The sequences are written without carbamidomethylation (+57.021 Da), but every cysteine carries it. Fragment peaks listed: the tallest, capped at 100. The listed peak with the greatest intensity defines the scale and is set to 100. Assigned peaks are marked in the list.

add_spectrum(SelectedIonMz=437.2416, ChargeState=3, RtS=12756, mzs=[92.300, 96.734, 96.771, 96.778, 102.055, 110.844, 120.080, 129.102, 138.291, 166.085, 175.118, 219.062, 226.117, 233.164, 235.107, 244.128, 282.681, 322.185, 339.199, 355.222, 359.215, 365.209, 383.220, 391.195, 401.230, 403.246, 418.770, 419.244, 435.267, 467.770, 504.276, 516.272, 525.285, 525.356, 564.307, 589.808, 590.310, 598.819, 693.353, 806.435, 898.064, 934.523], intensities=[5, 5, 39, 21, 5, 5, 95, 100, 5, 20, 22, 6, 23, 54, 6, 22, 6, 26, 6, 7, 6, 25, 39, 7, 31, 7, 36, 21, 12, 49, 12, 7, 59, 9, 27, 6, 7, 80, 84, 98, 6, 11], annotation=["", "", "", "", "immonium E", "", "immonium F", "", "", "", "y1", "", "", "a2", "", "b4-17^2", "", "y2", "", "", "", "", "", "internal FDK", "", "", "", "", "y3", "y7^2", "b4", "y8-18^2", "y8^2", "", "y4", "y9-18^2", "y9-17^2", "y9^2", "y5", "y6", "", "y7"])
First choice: LFDKLEELFR
Probability correct: 99%
Modifications: none
Formula: C62H96N14O17
Precursor error: -3.7 ppm
Matched intensity: 61%
Bonds covered: 9 of 9
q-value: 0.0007

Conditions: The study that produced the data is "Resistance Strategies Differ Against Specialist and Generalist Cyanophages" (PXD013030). Experimental condition: organism: Synechococcus; treatment: cyanophage infection. Digestion: trypsin. Instrument: Q Exactive (fragmentation by HCD).